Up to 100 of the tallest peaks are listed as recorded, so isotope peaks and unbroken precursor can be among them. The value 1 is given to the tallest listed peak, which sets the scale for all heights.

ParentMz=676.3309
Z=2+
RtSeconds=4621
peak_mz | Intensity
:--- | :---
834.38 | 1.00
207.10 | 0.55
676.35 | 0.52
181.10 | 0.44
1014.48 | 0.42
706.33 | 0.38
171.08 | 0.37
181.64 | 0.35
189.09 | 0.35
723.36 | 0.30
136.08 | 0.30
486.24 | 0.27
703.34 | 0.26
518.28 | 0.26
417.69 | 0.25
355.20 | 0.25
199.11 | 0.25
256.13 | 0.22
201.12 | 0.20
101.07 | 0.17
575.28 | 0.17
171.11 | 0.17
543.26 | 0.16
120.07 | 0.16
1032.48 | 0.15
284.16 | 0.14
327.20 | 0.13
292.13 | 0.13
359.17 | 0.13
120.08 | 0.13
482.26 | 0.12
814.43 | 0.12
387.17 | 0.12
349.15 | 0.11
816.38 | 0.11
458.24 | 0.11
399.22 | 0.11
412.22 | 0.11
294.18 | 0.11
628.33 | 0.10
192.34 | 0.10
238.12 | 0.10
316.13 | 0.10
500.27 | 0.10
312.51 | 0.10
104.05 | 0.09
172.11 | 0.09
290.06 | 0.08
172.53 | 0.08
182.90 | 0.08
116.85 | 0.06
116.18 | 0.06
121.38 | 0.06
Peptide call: MPSAVGYQPTLST, 99%
Modified residues: none
Error: -1.3 ppm
Matched intensity: 66%
Protein: ATP synthase subunit beta, chloroplastic (atpB, P19366)
Residues: 292-304
Termini: one end was not made by the enzyme
Order not shown by the fragments: M1-S3, P9-T10
Peak assignments: y1 (120.07); y2 (207.10); y5 (518.28); b3 (316.13); b4 (387.17); b5 (486.24); b6 (543.26); b7 (706.33); b8 (834.38); b10 (1032.48); y2-H2O (189.09); y5-H2O (500.27); y6-H2O (628.33); b8-H2O (816.38); b10-H2O (1014.48); a4 (359.17); a5 (458.24); int. AV (171.11); int. PT-H2O (181.10); int. PT (199.11); int. LS (201.12); int. PSA-H2O (238.12); int. PSA (256.13); int. YQ (292.13); int. GYQ (349.15); int. PSAV (355.20); int. PSAVG (412.22); int. PSAVGY (575.28); imm. Q (101.07); imm. M (104.05); imm. Y (136.08)

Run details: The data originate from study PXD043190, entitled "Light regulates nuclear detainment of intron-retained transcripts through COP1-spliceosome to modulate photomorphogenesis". Organism of origin: Arabidopsis thaliana. The peptides result from digestion with trypsin. The peptide ions were fragmented by HCD; the mass spectrometer was Orbitrap Fusion.